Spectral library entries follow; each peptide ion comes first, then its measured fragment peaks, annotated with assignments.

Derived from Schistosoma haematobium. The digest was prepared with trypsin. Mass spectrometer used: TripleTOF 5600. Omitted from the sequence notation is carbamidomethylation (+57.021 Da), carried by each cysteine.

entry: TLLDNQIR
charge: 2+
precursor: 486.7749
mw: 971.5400
mzs: [86.095, 101.072, 175.118, 187.144, 202.092, 215.140, 288.211, 291.129, 343.158, 358.149, 395.195, 409.242, 410.131, 416.260, 425.216, 465.229, 505.265, 530.281, 530.307, 531.302, 554.286, 564.314, 581.375, 628.307, 645.321, 645.354, 667.360, 687.409, 740.398, 743.372, 753.389, 758.416, 759.369, 759.471, 830.413, 871.505, 972.507, 974.507]
intensities: [17, 6, 5, 71, 5, 21, 5, 5, 9, 5, 5, 6, 5, 5, 5, 6, 5, 9, 35, 7, 5, 5, 5, 6, 34, 8, 6, 3, 3, 3, 5, 100, 5, 6, 3, 5, 14, 6]
label: ["imm. L/I", "imm. Q", "y1+", "a2+", null, "b2+", null, null, null, null, null, null, null, "y3+", null, null, null, null, "y4+", null, null, null, null, "y5-NH3+", "y5+", null, null, null, "y6-H2O+", null, null, "y6+", null, null, null, "y7+", null, null]
Probability: 99%

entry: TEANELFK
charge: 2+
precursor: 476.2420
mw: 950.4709
mzs: [84.045, 84.080, 86.097, 101.071, 119.080, 129.102, 130.086, 136.078, 147.112, 157.133, 168.065, 178.051, 185.090, 185.126, 195.075, 202.120, 203.103, 212.101, 213.087, 226.120, 230.113, 231.096, 231.114, 242.148, 243.138, 244.128, 248.140, 258.119, 262.138, 263.100, 268.168, 283.142, 296.156, 301.151, 302.132, 302.161, 313.187, 314.166, 373.149, 374.130, 391.160, 409.208, 409.229, 417.216, 467.250, 519.251, 519.273, 520.240, 537.267, 538.251, 638.323, 650.345, 721.389, 721.424, 722.369, 802.391, 831.454, 832.440, 833.416, 849.427, 850.432, 872.411, 934.469, 950.499]
intensities: [7, 5, 9, 11, 15, 8, 7, 4, 12, 4, 4, 5, 6, 6, 14, 3, 27, 7, 5, 9, 36, 22, 18, 4, 4, 5, 7, 6, 22, 4, 5, 6, 6, 10, 7, 4, 16, 4, 7, 3, 9, 34, 6, 4, 6, 12, 4, 29, 24, 9, 5, 26, 100, 11, 27, 4, 8, 4, 7, 4, 5, 10, 6, 22]
label: ["imm. E-H2O", "imm. K-NH3", "imm. L/I", null, null, "y1-H2O+", "y1-NH3+", null, "y1+", null, null, null, null, null, null, null, "a2+", null, "b2-H2O+", null, null, "b2+", null, null, null, null, null, null, null, null, null, null, null, null, "b3+", null, null, null, null, null, null, null, null, null, null, null, "y4-NH3+", null, null, null, null, "y5+", "y6+", null, null, null, null, null, "y7-NH3+", null, "y7+", null, null, null]
Probability: 90%